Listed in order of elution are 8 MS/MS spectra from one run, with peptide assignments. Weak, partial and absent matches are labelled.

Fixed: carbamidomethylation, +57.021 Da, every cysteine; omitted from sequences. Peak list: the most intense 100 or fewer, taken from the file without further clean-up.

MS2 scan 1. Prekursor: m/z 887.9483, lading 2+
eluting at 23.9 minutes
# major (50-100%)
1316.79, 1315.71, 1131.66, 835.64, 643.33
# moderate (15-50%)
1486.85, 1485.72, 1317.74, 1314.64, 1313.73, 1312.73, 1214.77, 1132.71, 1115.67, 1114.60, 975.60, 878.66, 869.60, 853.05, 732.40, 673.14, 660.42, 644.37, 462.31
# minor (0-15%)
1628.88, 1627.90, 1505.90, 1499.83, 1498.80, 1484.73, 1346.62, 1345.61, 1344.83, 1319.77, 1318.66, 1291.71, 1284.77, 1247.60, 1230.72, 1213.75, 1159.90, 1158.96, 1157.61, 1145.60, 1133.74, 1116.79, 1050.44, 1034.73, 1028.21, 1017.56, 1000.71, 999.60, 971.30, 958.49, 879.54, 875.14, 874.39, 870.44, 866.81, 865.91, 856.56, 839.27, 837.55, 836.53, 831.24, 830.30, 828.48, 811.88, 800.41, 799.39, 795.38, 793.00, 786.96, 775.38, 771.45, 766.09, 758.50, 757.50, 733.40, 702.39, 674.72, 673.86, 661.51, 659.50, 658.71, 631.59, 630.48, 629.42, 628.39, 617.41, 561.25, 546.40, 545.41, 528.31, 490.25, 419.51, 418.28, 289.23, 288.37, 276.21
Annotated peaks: y2 = 276.21, y4 = 462.31, y5 = 561.25, y6 = 660.42, y7 = 775.38, y8 = 874.39, y9 = 975.60, y11 = 1131.66, b4 = 528.31, b5 = 643.33, b7 = 799.39, b9 = 999.60, b10 = 1114.60, b11 = 1213.75, b12 = 1312.73, b14 = 1498.80, b15 = 1627.90, y7-H2O = 757.50, y8-H2O = 856.56, y9-NH3 = 958.49, a7 = 771.45, a12 = 1284.77, p-H2O++ = 878.66, b5 M+1 = 644.37, y6 M+1 = 661.51, y7-H2O M+1 = 758.50, b9 M+1 = 1000.71, b10 M+1 = 1115.67, y11 M+1 = 1132.71, b12 M+1 = 1313.73, b14 M+1 = 1499.83, b15 M+1 = 1628.88
Potential peptides:
#1 LREEDGVTVDVVGEEK with an M+1 precursor, near certain
Modifications: none | Intensity explained: 41% | Bond coverage: 10 of 15 | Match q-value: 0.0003 | Organism: Eubacterium limosum | Order taken from the database: L1-E4, G6-V7, G13-E14

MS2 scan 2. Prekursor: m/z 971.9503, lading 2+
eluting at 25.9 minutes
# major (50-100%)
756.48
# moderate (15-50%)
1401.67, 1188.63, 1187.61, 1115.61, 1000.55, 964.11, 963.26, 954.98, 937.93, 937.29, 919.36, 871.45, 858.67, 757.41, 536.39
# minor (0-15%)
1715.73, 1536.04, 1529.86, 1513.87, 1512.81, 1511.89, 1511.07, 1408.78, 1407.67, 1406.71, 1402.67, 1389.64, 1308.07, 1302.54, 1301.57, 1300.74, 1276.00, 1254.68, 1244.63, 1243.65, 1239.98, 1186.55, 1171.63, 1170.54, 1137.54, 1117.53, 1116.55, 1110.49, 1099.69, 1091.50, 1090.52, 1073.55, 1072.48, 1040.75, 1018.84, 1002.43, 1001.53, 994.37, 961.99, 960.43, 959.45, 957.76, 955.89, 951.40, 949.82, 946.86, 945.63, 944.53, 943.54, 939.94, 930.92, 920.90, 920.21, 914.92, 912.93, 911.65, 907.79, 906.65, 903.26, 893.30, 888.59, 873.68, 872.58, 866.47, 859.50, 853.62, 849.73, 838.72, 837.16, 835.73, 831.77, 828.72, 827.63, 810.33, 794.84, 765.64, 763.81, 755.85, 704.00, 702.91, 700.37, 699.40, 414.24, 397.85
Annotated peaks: y4 = 536.39, y5 = 699.40, y6 = 756.48, y7 = 871.45, y8 = 1000.55, y9 = 1115.61, y10 = 1243.65, y11 = 1300.74, y12 = 1401.67, y13 = 1529.86, y14++ = 858.67, b3 = 414.24, b8 = 943.54, b10 = 1187.61, b11 = 1244.63, b12 = 1407.67, b10-NH3 = 1170.54, b12-H2O = 1389.64, p-H2O++ = 963.26, y6 M+1 = 757.41, y7 M+1 = 872.58, y8 M+1 = 1001.53, y9 M+1 = 1116.55, b10-NH3 M+1 = 1171.63, b10 M+1 = 1188.63, y12 M+1 = 1402.67, b12 M+1 = 1408.78
Potential peptides:
#1 NLWQTGKDEN[Deamidated]GYPTYR, near certain
Modifications: deamidation on N10 | Intensity explained: 53% | Bond coverage: 11 of 15 | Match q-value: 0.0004 | Order taken from the database: N1-L2, P13-R16

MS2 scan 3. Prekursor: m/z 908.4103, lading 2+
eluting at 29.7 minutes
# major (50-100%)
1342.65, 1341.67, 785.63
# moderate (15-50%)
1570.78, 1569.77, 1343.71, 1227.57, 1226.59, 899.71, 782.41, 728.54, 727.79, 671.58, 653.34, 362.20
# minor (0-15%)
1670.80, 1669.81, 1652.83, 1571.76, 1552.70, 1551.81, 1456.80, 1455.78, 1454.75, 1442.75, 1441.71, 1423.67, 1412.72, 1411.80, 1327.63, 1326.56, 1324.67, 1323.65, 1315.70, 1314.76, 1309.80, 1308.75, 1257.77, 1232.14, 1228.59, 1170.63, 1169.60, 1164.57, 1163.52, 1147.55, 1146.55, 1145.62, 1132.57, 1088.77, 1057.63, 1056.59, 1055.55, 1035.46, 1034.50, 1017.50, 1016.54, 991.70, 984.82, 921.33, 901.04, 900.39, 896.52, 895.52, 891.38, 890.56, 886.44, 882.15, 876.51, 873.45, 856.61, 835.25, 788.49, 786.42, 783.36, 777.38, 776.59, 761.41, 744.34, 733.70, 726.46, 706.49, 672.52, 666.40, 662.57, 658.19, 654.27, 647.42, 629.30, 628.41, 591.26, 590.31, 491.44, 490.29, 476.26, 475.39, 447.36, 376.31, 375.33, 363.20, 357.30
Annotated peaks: y3 = 375.33, y4 = 490.29, y5 = 653.34, y6 = 782.41, y7 = 895.52, y8 = 1055.55, y9 = 1169.60, y10 = 1226.59, y11 = 1341.67, y11++ = 671.58, y12 = 1454.75, y12++ = 727.79, y13 = 1569.77, y13++ = 785.63, b3 = 362.20, b4 = 475.39, b5 = 590.31, b6 = 647.42, b7 = 761.41, b9 = 1034.50, b10 = 1163.52, b11 = 1326.56, b12 = 1441.71, b13 = 1570.78, b14 = 1669.81, y3-H2O = 357.30, y11-H2O = 1323.65, y11-NH3 = 1324.67, y13-H2O = 1551.81, b6-H2O = 629.30, b7-NH3 = 744.34, b9-H2O = 1016.54, b9-NH3 = 1017.50, b10-H2O = 1145.62, b10-NH3 = 1146.55, b12-H2O = 1423.67, b14-NH3 = 1652.83, a4 = 447.36, p-H2O++ = 899.71, b3 M+1 = 363.20, b4 M+1 = 476.26, y4 M+1 = 491.44, b5 M+1 = 591.26, y5 M+1 = 654.27, y6 M+1 = 783.36, y7 M+1 = 896.52, b9 M+1 = 1035.46, y8 M+1 = 1056.59, b10-NH3 M+1 = 1147.55, b10 M+1 = 1164.57, y9 M+1 = 1170.63, y10 M+1 = 1227.57, b11 M+1 = 1327.63, y11 M+1 = 1342.65, b12 M+1 = 1442.75, y12 M+1 = 1455.78, b13 M+1 = 1571.76, b14 M+1 = 1670.80
Potential peptides:
#1 FVDLN[Deamidated]GNCIEYDEVK, near certain
Modifications: deamidation on N5 | Intensity explained: 78% | Bond coverage: 13 of 14 | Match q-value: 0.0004 | Order taken from the database: F1-V2

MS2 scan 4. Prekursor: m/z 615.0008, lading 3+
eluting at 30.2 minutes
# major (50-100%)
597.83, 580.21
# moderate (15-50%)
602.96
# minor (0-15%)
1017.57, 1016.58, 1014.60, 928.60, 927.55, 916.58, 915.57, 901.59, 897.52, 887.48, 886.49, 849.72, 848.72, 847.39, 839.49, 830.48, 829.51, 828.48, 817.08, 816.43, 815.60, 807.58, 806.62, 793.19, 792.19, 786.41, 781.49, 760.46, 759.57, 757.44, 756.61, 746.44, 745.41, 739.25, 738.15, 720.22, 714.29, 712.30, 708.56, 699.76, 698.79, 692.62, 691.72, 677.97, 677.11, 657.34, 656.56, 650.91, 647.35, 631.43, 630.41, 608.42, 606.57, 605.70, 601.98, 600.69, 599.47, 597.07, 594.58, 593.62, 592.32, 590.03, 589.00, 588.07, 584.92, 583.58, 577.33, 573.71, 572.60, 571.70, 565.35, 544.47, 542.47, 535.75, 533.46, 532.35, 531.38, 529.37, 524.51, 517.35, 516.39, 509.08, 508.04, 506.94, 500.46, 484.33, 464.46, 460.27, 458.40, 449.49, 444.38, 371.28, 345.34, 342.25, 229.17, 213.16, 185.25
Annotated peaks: y5 = 531.38, y6 = 630.41, y7 = 759.57, y9 = 927.55, y9++ = 464.46, y10++ = 508.04, y14++ = 708.56, y16++ = 815.60, b2 = 213.16, b6 = 599.47, b8 = 828.48, b9 = 915.57, b13++ = 656.56, b17++ = 848.72, b12-H2O++ = 597.83, y5 M+1 = 532.35, y6 M+1 = 631.43, b8 M+1 = 829.51, b9 M+1 = 916.58, y9 M+1 = 928.60
Potential peptides:
#1 LVTIDGTQSPAEVAEAIK with an M+1 precursor, very likely
Modifications: none | Intensity explained: 32% | Bond coverage: 9 of 17 | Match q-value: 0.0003 | Organism: Eubacterium limosum | Order taken from the database: L1-V2, T3-I4, D5-G6, T7-Q8, P10-A11, A14-I17

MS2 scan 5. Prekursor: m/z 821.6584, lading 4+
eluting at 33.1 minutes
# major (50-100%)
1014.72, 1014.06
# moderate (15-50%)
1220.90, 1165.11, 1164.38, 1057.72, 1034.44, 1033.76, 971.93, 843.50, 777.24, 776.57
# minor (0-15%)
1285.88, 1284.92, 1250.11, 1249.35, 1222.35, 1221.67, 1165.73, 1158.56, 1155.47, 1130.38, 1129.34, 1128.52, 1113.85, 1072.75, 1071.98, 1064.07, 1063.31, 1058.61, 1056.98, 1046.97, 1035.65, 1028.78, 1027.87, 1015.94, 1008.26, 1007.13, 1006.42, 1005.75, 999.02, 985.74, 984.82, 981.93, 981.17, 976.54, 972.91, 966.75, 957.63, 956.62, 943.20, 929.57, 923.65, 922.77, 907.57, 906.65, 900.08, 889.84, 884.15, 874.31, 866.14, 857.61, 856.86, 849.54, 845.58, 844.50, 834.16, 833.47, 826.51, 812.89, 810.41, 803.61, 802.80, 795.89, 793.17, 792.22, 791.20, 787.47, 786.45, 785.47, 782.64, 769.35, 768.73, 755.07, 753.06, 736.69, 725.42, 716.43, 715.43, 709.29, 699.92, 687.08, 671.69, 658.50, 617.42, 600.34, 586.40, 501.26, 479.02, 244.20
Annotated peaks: y2 = 244.20, y5 = 586.40, y6 = 715.43, y7 = 786.45, y8 = 843.50, y9 = 956.62, y17++ = 906.65, y25+++ = 889.84, y26+++ = 922.77, y27+++ = 971.93, y28+++ = 1014.72, y29+++ = 1033.76, b6 = 617.42, b9 = 929.57, b10 = 1057.72, b21+++ = 753.06, b22++ = 1164.38, b22+++ = 776.57, b23++ = 1220.90, b24++ = 1249.35, b24+++ = 833.47, b28+++ = 981.17, b29+++ = 1014.06, y29-H2O+++ or y29-NH3+++ = 1027.87, y6 M+1 = 716.43, y7 M+1 = 787.47, y8 M+1 = 844.50, y9 M+1 = 957.63, b10 M+1 = 1058.61
Potential peptides:
#1 IAGEFVAQLKEEGVCDGAHIMAIGAEENVPK with an M+1 precursor, near certain
Modifications: only the fixed ones | Intensity explained: 64% | Bond coverage: 16 of 30 | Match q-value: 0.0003 | Order taken from the database: I1-A2, A7-L9, E11-V14, C15-M21, E27-N28, P30-K31

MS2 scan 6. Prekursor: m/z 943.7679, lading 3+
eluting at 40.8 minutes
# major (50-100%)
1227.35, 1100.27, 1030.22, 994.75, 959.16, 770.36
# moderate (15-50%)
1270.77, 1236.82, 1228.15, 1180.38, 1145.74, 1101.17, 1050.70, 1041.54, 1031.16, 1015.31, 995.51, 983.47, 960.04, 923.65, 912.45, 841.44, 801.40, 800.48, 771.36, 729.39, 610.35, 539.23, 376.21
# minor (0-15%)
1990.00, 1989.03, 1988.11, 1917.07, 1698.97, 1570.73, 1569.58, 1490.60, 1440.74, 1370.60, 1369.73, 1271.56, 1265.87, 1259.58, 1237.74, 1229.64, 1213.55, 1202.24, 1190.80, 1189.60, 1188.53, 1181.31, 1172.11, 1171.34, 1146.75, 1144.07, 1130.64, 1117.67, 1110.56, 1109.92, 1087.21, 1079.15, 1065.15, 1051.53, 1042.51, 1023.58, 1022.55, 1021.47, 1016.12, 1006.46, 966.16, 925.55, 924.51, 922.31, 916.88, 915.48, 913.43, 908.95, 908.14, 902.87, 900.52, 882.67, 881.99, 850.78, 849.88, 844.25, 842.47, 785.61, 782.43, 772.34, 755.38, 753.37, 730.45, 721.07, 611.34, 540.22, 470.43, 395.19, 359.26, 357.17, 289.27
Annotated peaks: y2 = 289.27, y3 = 376.21, y4 = 539.23, y5 = 610.35, y6 = 770.36, y7 = 841.44, y8 = 912.45, y9 = 983.47, y10 = 1130.64, y11 = 1259.58, y18++ = 1015.31, y19++ = 1050.70, y20++ = 1100.27, y21++ = 1180.38, y22++ = 1236.82, b4 = 357.17, b5 = 470.43, b7 = 729.39, b8 = 800.48, b13 = 1369.73, b14 = 1440.74, b14++ = 721.07, b15++ = 785.61, b16++ = 849.88, b17++ = 923.65, b18 = 1917.07, b18++ = 959.16, b19 = 1988.11, b19++ = 994.75, b20++ = 1030.22, b21++ = 1109.92, b22++ = 1145.74, b23++ = 1227.35, b24++ = 1270.77, y3-NH3 = 359.26, y6-NH3 = 753.37, y19-H2O++ = 1041.54, b8-H2O = 782.43, y4 M+1 = 540.22, y5 M+1 = 611.34, y6 M+1 = 771.36, b8 M+1 = 801.40, y7 M+1 = 842.47, y8 M+1 = 913.43, b19 M+1 = 1989.03
Potential peptides:
#1 N[Deamidated]GAIICVAPTEEIAEEFAAACAYSNR with an M+1 precursor, very likely
Modifications: deamidation on N1 | Intensity explained: 67% | Bond coverage: 17 of 25 | Order taken from the database: N1-I4, P9-I13, N25-R26

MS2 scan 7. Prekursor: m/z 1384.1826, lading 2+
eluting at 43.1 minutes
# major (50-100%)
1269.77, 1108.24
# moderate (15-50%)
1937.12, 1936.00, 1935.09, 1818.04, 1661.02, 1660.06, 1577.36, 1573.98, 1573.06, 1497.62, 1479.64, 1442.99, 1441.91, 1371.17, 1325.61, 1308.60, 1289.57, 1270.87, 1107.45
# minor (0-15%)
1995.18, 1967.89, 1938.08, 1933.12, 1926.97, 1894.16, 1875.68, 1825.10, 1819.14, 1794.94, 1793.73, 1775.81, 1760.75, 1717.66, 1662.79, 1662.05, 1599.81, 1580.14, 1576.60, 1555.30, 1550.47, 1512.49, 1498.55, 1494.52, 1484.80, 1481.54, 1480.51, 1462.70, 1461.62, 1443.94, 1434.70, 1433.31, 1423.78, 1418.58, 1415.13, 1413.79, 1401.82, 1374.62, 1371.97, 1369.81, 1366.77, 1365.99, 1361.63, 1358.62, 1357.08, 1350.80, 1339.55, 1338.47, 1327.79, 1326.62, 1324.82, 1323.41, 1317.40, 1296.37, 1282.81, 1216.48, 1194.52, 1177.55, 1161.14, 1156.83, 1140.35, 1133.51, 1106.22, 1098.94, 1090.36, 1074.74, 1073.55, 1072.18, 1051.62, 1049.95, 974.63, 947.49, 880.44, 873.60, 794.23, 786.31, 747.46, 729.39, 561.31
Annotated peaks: y5 = 561.31, y9 = 873.60, y10 = 974.63, y11 = 1073.55, y13 = 1269.77, y14 = 1371.17, y15 = 1441.91, y16 = 1573.06, y17 = 1660.06, y19 = 1818.04, y20 = 1933.12, b6 = 747.46, b10 = 1107.45, b11 = 1194.52, b12 = 1325.61, b14 = 1497.62, b6-H2O = 729.39, b14-H2O = 1479.64, b15-H2O = 1576.60, y11 M+1 = 1074.74, y13 M+1 = 1270.87, b12 M+1 = 1326.62, y15 M+1 = 1442.99, b14-H2O M+1 = 1480.51, b14 M+1 = 1498.55, y16 M+1 = 1573.98, y19 M+1 = 1819.14
Potential peptides:
#1 ASDYFYSDGTSMATPVVTGIAALLSTK with an M+1 precursor, near certain
Modifications: none | Intensity explained: 46% | Bond coverage: 12 of 26 | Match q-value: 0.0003 | Order taken from the database: A1-Y6, G9-T10, P15-V16, G19-A22, L23-K27

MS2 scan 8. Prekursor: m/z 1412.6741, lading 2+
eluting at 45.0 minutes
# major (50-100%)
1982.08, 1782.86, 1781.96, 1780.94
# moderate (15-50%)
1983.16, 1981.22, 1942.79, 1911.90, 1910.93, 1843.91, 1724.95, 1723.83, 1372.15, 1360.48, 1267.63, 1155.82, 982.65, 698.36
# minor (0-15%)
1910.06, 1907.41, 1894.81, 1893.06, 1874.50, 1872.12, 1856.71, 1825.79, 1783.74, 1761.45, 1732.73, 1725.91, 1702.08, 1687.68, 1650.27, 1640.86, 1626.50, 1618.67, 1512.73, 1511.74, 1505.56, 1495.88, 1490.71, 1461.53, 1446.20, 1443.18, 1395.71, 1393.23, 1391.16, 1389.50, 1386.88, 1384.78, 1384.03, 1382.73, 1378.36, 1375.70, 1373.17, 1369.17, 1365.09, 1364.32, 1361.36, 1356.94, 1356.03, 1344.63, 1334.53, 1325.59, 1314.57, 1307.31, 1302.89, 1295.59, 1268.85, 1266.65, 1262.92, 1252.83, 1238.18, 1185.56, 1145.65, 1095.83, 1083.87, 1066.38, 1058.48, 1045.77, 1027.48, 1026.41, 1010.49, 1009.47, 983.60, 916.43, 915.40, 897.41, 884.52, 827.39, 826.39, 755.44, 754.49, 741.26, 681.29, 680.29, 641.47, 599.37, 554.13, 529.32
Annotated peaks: y5 = 641.47, y6 = 754.49, y8 = 982.65, y9 = 1095.83, y11 = 1267.63, y12 = 1382.73, y13 = 1511.74, y15 = 1723.83, y16 = 1780.94, y17 = 1910.06, y18 = 1981.22, b9 = 915.40, y17-NH3 = 1893.06, b6-H2O = 599.37, b7-H2O = 698.36, b8-H2O = 826.39, b9-H2O = 897.41, b10-NH3 = 1027.48, b13-H2O = 1295.59, b16-H2O = 1640.86, b18-NH3 = 1825.79, y8 M+1 = 983.60, y13 M+1 = 1512.73
Potential peptides:
#1 N[Deamidated]GETITVQAEGPDEDTAIVELEAFFK, likely
#2 NGETITVQ[Deamidated]AEGPDEDTAIVELEAFFK, long shot
Organism: Eubacterium limosum

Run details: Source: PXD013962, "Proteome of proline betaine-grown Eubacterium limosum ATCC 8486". The specimen is from Eubacterium limosum. The protease used was trypsin. Note that the instrument was Orbitrap Fusion. MS2 resolution: low (0.5 m/z tolerance).